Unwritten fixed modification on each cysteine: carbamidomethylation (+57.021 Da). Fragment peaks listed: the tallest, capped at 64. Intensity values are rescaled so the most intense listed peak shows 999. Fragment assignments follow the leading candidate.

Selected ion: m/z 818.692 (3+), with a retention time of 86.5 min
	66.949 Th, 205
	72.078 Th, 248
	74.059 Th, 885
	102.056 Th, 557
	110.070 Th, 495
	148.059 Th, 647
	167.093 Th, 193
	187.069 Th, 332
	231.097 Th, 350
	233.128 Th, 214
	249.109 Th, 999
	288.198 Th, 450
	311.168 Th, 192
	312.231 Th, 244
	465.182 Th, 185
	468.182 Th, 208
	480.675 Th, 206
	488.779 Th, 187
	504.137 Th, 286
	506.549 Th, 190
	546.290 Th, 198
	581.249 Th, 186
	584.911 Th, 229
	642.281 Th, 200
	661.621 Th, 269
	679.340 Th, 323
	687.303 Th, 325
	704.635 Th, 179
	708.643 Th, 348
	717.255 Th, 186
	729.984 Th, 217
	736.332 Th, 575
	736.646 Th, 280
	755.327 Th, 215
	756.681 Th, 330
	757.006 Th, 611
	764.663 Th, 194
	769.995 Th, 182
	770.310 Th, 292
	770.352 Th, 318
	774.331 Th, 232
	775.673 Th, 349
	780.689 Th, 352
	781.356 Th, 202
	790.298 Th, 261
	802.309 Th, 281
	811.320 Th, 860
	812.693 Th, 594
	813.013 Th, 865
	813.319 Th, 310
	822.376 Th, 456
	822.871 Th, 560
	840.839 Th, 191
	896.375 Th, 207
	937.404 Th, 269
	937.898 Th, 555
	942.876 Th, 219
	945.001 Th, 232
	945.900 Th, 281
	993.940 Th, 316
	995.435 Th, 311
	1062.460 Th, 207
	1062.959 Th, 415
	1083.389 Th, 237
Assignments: 148.059 is y1 +E; 249.109 is y2 +T; 465.182 is y4 +SE; 1062.460 is y19(2+); 187.069 is b2 +DA; 468.182 is b5 +SGH; 811.320 is b8 +IDD; 790.298 is b15(2+); 896.375 is b17(2+) +VL; 945.900 is b18(2+) +V; 995.435 is b19(2+) +V; 231.097 is y2-H2O; 937.404 is b18-NH3(2+); 812.693 is precursor-H2O(3+); 813.013 is precursor-NH3(3+); 72.078 is imm V; 74.059 is imm T; 102.056 is imm E; 110.070 is imm H; 937.898 is b18-NH3(2+)+i; 1062.959 is y19(2+)+i
Candidates: {"DASGHIDDPYGGNIEVLVVSETE with a calcium ion in place of two protons (+37.947 Da) (unlocalised)": "tentative, 40%"}

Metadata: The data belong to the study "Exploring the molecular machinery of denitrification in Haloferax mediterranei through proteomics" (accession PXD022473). In terms of species, the sample is from Haloferax mediterranei ATCC 33500. Protease used: trypsin. The fragmentation method was CID.